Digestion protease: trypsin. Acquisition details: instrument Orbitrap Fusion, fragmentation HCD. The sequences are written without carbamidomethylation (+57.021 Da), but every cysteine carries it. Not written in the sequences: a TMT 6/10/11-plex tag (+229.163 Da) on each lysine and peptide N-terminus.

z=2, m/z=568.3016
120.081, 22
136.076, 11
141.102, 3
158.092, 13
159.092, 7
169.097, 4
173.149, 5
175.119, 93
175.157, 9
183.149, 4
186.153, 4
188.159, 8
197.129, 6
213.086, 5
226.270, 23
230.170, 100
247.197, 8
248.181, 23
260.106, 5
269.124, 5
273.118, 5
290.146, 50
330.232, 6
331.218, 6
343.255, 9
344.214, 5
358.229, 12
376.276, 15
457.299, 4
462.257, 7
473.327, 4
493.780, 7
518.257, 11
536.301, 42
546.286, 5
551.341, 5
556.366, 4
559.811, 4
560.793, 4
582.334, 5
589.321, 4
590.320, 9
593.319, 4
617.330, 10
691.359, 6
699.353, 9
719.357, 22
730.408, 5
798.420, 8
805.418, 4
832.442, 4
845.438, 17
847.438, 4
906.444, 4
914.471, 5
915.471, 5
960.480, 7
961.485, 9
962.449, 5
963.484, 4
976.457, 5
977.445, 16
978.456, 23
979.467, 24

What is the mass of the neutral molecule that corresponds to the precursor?
The m/z less the proton mass (1.00728), all multiplied by 2, is 1134.589 Da.

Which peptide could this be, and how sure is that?
TMQEIER
Probability correct: 95%

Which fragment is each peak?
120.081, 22 [?]
136.076, 11 [?]
141.102, 3 [?]
158.092, 13 [y1-NH3]
159.092, 7 [?]
169.097, 4 [?]
173.149, 5 [?]
175.119, 93 [y1]
175.157, 9 [?]
183.149, 4 [?]
186.153, 4 [?]
188.159, 8 [?]
197.129, 6 [?]
213.086, 5 [?]
226.270, 23 [?]
230.170, 100 [whole tag]
247.197, 8 [?]
248.181, 23 [?]
260.106, 5 [?]
269.124, 5 [?]
273.118, 5 [?]
290.146, 50 [?]
330.232, 6 [?]
331.218, 6 [b1]
343.255, 9 [?]
344.214, 5 [?]
358.229, 12 [?]
376.276, 15 [?]
457.299, 4 [?]
462.257, 7 [b2]
473.327, 4 [?]
493.780, 7 [?]
518.257, 11 [?]
536.301, 42 [?]
546.286, 5 [y4]
551.341, 5 [?]
556.366, 4 [?]
559.811, 4 [?]
560.793, 4 [?]
582.334, 5 [?]
589.321, 4 [?]
590.320, 9 [b3]
593.319, 4 [?]
617.330, 10 [?]
691.359, 6 [a4]
699.353, 9 [?]
719.357, 22 [b4]
730.408, 5 [?]
798.420, 8 [?]
805.418, 4 [?]
832.442, 4 [b5]
845.438, 17 [?]
847.438, 4 [?]
906.444, 4 [?]
914.471, 5 [?]
915.471, 5 [?]
960.480, 7 [?]
961.485, 9 [b6]
962.449, 5 [?]
963.484, 4 [?]
976.457, 5 [?]
977.445, 16 [?]
978.456, 23 [?]
979.467, 24 [?]

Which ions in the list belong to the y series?
y1 and y4.